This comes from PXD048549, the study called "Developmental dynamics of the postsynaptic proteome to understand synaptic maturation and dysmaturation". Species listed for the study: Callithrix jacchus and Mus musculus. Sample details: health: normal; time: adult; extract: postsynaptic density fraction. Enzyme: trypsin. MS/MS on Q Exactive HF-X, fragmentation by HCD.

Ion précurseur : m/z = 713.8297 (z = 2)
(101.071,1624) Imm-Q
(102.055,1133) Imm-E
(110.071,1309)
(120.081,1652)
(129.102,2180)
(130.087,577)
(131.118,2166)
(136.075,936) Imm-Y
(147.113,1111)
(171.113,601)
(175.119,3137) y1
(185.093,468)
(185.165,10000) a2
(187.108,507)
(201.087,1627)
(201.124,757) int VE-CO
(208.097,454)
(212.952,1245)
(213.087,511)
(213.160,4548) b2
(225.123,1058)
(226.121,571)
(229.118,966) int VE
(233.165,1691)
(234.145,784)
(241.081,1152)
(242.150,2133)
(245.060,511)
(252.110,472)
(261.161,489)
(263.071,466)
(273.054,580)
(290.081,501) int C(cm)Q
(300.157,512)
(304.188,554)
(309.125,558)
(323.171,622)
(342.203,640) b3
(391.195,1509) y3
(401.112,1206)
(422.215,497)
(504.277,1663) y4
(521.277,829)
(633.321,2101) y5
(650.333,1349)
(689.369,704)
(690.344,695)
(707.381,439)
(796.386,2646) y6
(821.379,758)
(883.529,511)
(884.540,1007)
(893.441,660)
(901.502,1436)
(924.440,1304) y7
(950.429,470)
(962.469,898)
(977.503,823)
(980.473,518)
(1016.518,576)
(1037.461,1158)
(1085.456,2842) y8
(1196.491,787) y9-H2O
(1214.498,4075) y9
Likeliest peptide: LVEC(cm)QYELTDR
Conf.: high, 99%
Runners-up: none found
PTMs: carboxymethylation on C4; Elemental formula: C60H95N15O23S; Monoisotopic mass: 1425.6446 Da; Precursor mass error: +0.2 ppm; Intensity explained: 50%; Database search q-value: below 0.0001